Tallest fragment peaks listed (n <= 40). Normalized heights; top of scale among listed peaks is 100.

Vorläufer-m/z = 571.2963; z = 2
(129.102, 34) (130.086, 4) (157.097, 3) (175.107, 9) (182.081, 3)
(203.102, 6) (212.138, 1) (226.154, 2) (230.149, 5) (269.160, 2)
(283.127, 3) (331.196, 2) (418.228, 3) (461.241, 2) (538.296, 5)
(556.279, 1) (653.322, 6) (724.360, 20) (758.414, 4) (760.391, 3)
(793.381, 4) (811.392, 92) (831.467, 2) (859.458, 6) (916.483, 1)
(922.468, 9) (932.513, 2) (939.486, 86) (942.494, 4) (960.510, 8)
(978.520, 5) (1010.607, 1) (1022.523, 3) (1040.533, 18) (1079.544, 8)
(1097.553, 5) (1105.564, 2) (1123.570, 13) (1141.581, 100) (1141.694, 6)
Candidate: TTKSADRVTY
Estimated confidence: confident
Elemental formula: C48H80N14O18 | Calculated monoisotopic mass: 1140.5775 Da | Bond coverage: 9 of 9
Ion assignments:
182.081 → y1
283.127 → y2
538.296 → y4
653.322 → y5
724.360 → y6
811.392 → y7
939.486 → y8
1040.533 → y9
203.102 → b2
331.196 → b3
418.228 → b4
760.391 → b7
859.458 → b8
960.510 → b9
793.381 → y7-H2O
922.468 → y8-NH3
461.241 → y8-H2O 2+
1022.523 → y9-H2O
942.494 → b9-H2O
175.107 → a2
831.467 → a8
932.513 → a9
1141.581 → parent
212.138 → internal-TK-H2O
230.149 → internal-TK

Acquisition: Conditions of this sample: organism: Homo sapiens infected with Mycobacterium bovis BCG; strain: THP-1; material: macrophage-like cells (PMA-differentiated); treatment: infection with BCG-GFP; extract: HLA class I-bound peptides (W6/32 immunoprecipitation); fraction: pooled odd HPLC fractions. The experiment did not involve protease digestion of the sample. The instrument used was Orbitrap Fusion Lumos.